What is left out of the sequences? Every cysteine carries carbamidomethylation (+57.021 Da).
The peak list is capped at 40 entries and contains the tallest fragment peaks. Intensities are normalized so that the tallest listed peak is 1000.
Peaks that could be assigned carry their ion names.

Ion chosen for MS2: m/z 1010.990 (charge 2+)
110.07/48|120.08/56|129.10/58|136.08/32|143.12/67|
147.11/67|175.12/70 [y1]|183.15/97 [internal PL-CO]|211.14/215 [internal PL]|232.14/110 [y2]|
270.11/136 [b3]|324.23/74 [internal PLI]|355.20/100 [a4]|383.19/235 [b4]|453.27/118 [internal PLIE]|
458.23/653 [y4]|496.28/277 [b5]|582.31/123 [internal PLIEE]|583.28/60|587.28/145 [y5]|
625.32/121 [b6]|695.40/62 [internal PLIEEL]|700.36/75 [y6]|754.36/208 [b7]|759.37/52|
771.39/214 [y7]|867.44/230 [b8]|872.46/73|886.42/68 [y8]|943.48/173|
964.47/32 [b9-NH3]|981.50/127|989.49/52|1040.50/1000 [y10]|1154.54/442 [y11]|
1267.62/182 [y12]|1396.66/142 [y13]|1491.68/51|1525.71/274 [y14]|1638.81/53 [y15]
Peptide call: GDPLIEELNPGDALEPEGR 99%
Modifications: none | Elemental formula: C86H137N23O33 | Theoretical neutral mass: 2019.9749 Da

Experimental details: Sample origin: Homo sapiens. How were the ions fragmented? By HCD.